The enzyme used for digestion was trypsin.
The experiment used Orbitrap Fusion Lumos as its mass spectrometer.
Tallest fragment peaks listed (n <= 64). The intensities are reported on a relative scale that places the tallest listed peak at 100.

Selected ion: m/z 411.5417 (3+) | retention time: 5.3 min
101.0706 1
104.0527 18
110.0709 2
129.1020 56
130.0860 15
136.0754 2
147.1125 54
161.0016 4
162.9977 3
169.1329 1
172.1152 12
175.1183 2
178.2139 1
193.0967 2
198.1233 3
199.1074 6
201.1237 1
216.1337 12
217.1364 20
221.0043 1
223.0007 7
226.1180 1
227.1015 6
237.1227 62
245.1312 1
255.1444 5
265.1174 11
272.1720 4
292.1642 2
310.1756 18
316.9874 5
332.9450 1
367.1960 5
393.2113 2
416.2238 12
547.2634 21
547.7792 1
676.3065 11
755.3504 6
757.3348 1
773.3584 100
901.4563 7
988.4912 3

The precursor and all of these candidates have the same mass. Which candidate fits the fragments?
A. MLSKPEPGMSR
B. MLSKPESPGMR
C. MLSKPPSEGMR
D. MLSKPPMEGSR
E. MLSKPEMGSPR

Answer: E, MLSKPEMGSPR. b and y ion matches: 7 for A, 7 for B, 6 for C, 7 for D and 9 for E.

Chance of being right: 0.99
Peak annotations: 175.1183 y1, 272.1720 y2, 416.2238 y4, 547.2634 y5, 676.3065 y6, 773.3584 y7, 901.4563 y8, 988.4912 y9, 245.1312 b2, 255.1444 y2-NH3, 755.3504 y7-H2O, 217.1364 a2, 198.1233 int SK-H2O, 199.1074 int PE-CO, 201.1237 int LS, 216.1337 int SK, 227.1015 int PE, 104.0527 M immonium